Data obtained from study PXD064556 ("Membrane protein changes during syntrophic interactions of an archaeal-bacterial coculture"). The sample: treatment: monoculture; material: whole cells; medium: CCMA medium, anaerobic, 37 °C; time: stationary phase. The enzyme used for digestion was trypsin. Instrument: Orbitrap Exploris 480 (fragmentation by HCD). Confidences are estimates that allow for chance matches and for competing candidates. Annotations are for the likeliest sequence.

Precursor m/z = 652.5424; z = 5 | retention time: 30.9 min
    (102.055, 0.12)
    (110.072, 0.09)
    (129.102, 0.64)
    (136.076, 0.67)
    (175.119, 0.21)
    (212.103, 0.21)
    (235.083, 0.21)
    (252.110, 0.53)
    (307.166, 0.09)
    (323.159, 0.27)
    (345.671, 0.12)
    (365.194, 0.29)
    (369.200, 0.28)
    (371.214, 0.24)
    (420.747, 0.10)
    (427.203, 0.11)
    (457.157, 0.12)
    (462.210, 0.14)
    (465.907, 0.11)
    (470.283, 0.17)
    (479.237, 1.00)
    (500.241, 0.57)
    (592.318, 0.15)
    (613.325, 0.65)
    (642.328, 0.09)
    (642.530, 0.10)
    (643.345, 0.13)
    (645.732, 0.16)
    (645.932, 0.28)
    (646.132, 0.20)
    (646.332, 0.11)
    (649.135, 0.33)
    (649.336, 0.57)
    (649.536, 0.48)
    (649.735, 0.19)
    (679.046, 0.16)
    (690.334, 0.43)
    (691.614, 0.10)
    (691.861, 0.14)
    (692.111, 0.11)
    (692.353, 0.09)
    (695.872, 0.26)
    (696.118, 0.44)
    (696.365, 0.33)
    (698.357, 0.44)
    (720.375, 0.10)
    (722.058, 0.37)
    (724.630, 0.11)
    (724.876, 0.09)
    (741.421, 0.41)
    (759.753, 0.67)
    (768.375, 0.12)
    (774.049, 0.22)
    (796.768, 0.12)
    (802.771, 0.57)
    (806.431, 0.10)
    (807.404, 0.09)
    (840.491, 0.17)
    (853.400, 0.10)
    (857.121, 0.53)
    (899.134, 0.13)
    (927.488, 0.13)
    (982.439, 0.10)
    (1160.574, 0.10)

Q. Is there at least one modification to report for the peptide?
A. The answer is no.

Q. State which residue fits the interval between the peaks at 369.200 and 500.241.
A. The gap comes to 131.041. The residue that fits is methionine (M), residue mass 131.040.

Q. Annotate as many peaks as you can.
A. y1 (175.12) | y3 (369.20) | y4 (500.24) | y5 (613.33) | y5++ (307.17) | y6 (741.42) | y6++ (371.21) | y7 (840.49) | y7++ (420.75) | y8++ (470.28) | y10++ (592.32) | y12++ (698.36) | y12+++ (465.91) | y17+++ (679.05) | y18+++ (722.06) | y19+++ (759.75) | y20+++ (802.77) | y21+++ (857.12) | y23+++ (927.49) | b2 (252.11) | b3 (365.19) | b4 (479.24) | b6 (690.33) | b6++ (345.67) | b7 (853.40) | b7++ (427.20) | b8 (982.44) | b19++ (1160.57) | b19+++ (774.05) | b2-NH3 (235.08) | b4-NH3 (462.21) | prec-NH3^5 (649.14) | int. NP (212.10) | int. PDED (457.16) | immonium E (102.06) | immonium H (110.07) | immonium Y (136.08) | prec-NH3^5 isotope (649.34) | prec-NH3^5 2nd isotope (649.54) | prec-NH3^5 3rd isotope (649.74)

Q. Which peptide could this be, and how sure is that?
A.
1. NHLNPNYELEKLREIPDEDVVKIMGHR 0.99

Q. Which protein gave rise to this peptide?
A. Methyl-coenzyme M reductase subunit gamma (mcrG, Q6LWZ6, Methanococcus maripaludis), residues 20 to 46.

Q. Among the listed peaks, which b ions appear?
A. b2, b3, b4, b6, b7, b8 and b19.